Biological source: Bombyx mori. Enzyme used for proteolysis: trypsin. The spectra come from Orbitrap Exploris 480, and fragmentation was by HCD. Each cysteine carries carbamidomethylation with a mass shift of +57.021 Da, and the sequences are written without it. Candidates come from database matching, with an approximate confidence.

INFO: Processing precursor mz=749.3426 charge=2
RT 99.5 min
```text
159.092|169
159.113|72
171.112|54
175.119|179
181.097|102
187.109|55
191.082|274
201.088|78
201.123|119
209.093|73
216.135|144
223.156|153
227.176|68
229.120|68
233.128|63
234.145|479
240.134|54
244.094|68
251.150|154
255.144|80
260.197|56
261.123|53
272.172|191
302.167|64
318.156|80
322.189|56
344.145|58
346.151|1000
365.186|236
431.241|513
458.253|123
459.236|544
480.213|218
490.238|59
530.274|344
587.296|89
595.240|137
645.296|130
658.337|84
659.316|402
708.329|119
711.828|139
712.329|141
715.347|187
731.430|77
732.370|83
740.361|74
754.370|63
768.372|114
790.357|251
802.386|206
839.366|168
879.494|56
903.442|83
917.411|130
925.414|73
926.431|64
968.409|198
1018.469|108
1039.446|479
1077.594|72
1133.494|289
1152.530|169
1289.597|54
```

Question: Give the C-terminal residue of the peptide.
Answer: Residue: lysine (K).

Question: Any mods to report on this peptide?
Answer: The answer is yes: cyclisation to pyroglutamate on the N-terminus.

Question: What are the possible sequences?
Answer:
  (-17.03)-QPHLAEMLDDMSK (99%)

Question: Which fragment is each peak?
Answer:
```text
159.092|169 none
159.113|72 none
171.112|54 none
175.119|179 none
181.097|102 a2
187.109|55 none
191.082|274 b2-18
201.088|78 int(AE)
201.123|119 int(LD-28)
209.093|73 b2
216.135|144 y2-18
223.156|153 int(HL-28)
227.176|68 none
229.120|68 int(LD)
233.128|63 none
234.145|479 y2
240.134|54 none
244.094|68 none
251.150|154 int(HL)
255.144|80 none
260.197|56 none
261.123|53 none
272.172|191 none
302.167|64 none
318.156|80 a3
322.189|56 int(HLA)
344.145|58 int(LDD)
346.151|1000 b3
365.186|236 y3
431.241|513 a4
458.253|123 none
459.236|544 b4
480.213|218 y4
490.238|59 none
530.274|344 b5
587.296|89 none
595.240|137 y5
645.296|130 y11^2
658.337|84 none
659.316|402 b6
708.329|119 y6
711.828|139 none
712.329|141 none
715.347|187 none
731.430|77 none
732.370|83 none
740.361|74 none
754.370|63 none
768.372|114 none
790.357|251 b7
802.386|206 none
839.366|168 y7
879.494|56 none
903.442|83 b8
917.411|130 none
925.414|73 none
926.431|64 none
968.409|198 y8
1018.469|108 b9
1039.446|479 y9
1077.594|72 none
1133.494|289 b10
1152.530|169 y10
1289.597|54 y11
```

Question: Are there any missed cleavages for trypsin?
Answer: Zero.

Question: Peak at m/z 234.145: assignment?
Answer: What appears at m/z 234.145 is y2, namely the last 2 residues (SK), charge 1+.